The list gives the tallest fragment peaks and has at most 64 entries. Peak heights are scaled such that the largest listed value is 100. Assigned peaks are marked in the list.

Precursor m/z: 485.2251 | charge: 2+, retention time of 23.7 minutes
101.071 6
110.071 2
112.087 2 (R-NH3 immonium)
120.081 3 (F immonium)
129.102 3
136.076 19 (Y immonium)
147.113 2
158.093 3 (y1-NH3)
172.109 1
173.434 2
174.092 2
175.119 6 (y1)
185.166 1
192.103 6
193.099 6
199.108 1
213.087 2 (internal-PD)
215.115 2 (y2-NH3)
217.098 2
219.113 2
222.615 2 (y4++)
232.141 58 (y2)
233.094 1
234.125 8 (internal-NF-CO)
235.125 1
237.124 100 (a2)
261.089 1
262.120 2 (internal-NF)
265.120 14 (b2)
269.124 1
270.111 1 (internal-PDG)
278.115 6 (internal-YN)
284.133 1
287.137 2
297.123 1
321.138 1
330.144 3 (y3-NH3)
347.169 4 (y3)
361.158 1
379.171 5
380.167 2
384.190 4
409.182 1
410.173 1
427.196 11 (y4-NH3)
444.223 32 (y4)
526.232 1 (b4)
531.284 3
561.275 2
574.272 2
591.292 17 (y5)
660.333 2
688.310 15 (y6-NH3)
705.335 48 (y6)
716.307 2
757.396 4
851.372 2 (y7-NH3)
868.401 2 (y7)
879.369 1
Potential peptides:
1. TYNFPDGR | near certain, 99%
Mods: none
Formula: C43H60N12O14
Calculated mass: 968.4352 Da
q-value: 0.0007
Protein: Peptide chain release factor 1 (prfA, Q8R5W0)
Precursor neutral mass: 968.436 Da
Order not shown by the fragments: none

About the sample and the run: Organism of origin: Fusobacterium nucleatum subsp. nucleatum ATCC 23726. The sample: strain: ATCC 23726. The protease used was trypsin. Acquisition: HCD on Orbitrap Fusion.